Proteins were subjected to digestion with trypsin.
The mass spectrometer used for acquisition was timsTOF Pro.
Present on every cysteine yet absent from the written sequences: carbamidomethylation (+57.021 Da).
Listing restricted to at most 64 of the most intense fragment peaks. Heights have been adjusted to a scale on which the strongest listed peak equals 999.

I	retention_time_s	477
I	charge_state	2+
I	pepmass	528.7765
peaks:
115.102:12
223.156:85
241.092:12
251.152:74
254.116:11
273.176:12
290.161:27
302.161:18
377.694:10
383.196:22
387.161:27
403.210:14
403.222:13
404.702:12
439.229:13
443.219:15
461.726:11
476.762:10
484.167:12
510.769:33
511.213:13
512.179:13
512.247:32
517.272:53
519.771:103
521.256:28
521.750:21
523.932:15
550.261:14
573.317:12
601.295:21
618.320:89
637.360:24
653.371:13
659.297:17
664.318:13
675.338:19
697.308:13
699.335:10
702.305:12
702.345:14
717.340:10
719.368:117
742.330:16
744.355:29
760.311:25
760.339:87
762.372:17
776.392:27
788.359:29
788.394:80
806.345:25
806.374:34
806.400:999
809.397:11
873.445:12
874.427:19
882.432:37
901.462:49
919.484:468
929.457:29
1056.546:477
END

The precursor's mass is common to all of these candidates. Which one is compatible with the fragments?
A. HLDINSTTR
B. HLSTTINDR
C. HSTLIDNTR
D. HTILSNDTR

B, peptide HLSTTINDR. Matched b and y ions: 4 for A, 8 for B, 4 for C and 2 for D.

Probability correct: 0.99
Peak labels: y7 806.400; precursor 1056.546; y8 919.484; y6 719.368; precursor-H2O^2 519.771; y5 618.320; a2 223.156; y7-H2O 788.394; b2 251.152; y4 517.272; b8 882.432; y3-NH3 387.161; y5-NH3 601.295; y6-NH3 702.345; internal LSTT 403.222; b4 439.229